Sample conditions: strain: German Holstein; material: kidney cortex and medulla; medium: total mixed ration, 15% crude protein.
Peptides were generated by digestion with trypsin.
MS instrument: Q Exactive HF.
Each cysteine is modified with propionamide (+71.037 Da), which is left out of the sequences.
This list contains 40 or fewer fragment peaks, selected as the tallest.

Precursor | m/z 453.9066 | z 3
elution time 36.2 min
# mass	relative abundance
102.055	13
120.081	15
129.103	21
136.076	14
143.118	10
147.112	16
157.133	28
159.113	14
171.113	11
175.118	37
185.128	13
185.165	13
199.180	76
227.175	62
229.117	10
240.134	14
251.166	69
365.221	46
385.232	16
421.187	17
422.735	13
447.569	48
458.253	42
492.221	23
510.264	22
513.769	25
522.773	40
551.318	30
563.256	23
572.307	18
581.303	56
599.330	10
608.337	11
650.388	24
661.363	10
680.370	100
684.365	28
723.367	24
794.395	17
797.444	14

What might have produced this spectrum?
1) LIRDEGLAAMDR (0.99)

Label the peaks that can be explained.
E immonium	102.06
y1	175.12
a2	199.18
b2	227.18
y3	421.19
y4	492.22
y5	563.26
b6	684.37
b7	797.44

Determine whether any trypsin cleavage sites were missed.
Yes; the enzyme missed 1, after R3.

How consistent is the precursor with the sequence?
The calculated value is m/z 453.9065, and the resulting error is +0.2 ppm.

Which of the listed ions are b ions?
b2, b6 and b7.